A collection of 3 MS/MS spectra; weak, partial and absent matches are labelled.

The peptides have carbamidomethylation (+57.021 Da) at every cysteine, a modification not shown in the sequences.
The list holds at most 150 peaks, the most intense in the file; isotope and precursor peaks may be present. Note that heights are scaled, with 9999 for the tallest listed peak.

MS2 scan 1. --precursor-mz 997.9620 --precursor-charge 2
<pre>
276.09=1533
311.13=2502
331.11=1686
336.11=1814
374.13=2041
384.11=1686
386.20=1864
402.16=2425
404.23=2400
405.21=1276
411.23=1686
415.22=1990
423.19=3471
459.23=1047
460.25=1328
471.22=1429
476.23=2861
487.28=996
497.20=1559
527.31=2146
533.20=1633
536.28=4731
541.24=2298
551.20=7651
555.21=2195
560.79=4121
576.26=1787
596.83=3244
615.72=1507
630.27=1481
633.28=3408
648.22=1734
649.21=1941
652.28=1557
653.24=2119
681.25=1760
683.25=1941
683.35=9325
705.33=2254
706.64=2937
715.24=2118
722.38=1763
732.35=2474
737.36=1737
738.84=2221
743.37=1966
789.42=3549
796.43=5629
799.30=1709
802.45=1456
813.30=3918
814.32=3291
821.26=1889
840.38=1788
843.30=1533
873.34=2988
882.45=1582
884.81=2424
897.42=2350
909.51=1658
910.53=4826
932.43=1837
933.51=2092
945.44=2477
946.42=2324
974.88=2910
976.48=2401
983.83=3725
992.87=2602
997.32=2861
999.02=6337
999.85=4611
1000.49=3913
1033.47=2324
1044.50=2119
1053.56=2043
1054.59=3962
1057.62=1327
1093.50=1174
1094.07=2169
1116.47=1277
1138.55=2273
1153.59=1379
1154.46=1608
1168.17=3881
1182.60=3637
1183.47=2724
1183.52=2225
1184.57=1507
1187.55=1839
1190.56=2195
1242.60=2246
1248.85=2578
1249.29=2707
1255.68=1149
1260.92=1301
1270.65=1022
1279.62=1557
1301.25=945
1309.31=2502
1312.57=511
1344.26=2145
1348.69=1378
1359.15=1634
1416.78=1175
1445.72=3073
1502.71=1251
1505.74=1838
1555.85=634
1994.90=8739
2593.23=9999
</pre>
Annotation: 536.28 y4 | 683.35 y5 +F | 796.43 y6 +I | 909.51 y7 +I | 1053.56 y9 +GS | 1182.60 y10 +E | 897.42 y15^2+ | 551.20 b5 | 813.30 b7 +FD | 1312.57 b12 | 405.21 y3-17 | 1279.62 y11-18 | 932.43 y16-17^2+ | 533.20 b5-18 | 681.25 b6-17 | 1994.90 p
Sequence: NSGYEFDEGSIIFNQFK
Estimated confidence: very strong, 99%
Modified residues: none; Bonds covered: 8 of 16; Organism: Mus musculus

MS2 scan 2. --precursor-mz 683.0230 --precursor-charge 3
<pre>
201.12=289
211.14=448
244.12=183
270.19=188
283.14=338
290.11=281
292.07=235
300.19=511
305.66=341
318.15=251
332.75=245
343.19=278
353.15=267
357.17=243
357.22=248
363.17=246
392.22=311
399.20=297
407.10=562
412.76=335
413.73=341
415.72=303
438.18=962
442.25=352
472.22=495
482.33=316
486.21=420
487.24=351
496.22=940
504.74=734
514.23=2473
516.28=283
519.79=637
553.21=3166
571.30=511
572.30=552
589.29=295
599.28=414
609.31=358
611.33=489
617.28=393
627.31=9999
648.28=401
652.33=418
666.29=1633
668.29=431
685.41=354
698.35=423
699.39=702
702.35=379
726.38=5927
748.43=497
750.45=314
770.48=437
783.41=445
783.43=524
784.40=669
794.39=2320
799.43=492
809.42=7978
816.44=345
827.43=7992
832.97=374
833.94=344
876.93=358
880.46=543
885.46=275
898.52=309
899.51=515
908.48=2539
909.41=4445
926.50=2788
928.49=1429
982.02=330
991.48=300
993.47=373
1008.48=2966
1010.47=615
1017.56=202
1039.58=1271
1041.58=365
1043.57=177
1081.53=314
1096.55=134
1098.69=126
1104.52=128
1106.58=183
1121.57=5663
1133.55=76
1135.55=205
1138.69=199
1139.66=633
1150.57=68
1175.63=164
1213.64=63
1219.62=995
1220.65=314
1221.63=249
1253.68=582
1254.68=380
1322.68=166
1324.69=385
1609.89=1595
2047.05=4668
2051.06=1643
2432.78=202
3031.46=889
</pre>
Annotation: 553.21 y4 | 666.29 y5 +I | 794.39 y6 +K | 909.41 y7 +D | 1008.48 y8 +V | 504.74 y8^2+ | 1121.57 y9 +L | 514.23 b5 | 627.31 b6 +I | 726.38 b7 +V | 827.43 b8 +T | 926.50 b9 +V | 1039.58 b10 +L | 1253.68 b12 +VD | 1609.89 b15 +KID | 648.28 y5-18 | 652.33 y11-18^2+ | 496.22 b5-18 | 609.31 b6-18 | 809.42 b8-18 | 908.48 b9-18 | 2047.05 p | 407.10 int(DMC) | 1254.68 b12 iso1
Sequence: M(+15.99)S(-18.01)PLSIVTVLVDKIDMCK
Estimated confidence: weak, 40%
Other candidates: M(+15.99)SPLS(-18.01)IVTVLVDKIDMCK [weak, 40%]; MS(-18.01)P(+15.99)LSIVTVLVDKIDMCK [very weak, 5%]
Too few site-determining ions to place the modification firmly.
Organism: Mus musculus

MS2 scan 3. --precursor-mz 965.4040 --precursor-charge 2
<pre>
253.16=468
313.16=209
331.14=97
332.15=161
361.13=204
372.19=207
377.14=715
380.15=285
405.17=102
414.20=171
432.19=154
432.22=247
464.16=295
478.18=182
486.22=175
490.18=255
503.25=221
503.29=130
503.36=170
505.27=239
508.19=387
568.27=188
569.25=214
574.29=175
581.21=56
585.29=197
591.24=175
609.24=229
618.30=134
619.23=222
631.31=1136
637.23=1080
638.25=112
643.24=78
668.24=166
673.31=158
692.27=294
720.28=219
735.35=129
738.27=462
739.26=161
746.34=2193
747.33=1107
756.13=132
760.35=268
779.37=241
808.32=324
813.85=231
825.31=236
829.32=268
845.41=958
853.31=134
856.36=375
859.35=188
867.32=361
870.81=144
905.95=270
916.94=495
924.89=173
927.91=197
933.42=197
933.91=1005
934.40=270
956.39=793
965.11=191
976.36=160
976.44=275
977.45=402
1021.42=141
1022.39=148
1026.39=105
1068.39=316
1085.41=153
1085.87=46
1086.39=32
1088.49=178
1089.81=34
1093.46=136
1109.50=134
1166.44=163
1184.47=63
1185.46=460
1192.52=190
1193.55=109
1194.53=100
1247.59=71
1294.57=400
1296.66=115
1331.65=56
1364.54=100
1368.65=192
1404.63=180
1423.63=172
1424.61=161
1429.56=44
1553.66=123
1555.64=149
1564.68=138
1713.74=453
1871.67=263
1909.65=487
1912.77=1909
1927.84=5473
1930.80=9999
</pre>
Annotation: 432.22 y3 +EQR | 503.25 y4 +A | 574.29 y5 +A | 631.31 y6 +G | 746.34 y7 +N(+0.98) | 845.41 y8 +V | 976.44 y9 +M | 1192.52 y11 +SE | 1553.66 y14 +MET | 856.36 y16^2+ +GT | 377.14 b4 | 508.19 b5 +M | 637.23 b6 +E | 738.27 b7 +T | 825.31 b8 +S | 1085.41 b10 +EM | 1184.47 b11 +V | 414.20 y3-18 | 486.22 y4-17 | 1404.63 y13-18 | 490.18 b5-18 | 619.23 b6-18 | 720.28 b7-18 | 1166.44 b11-18 | 609.24 a6 | 956.39 p-18^2+
Sequence: M(+15.99)AGTMETSEMVN(+0.98)GAAEQR
Estimated confidence: very strong, 98%
Modified residues: oxidation on M1 and deamidation on N12; Bonds covered: 13 of 17; Organism: Mus musculus

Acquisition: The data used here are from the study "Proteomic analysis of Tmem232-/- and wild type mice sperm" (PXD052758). Material from Mus musculus was analysed. Proteins were cut into peptides with trypsin. The mass spectrometer used for acquisition was timsTOF Pro. Fragment peaks have been charge-reduced to 1+ wherever their charge could be determined.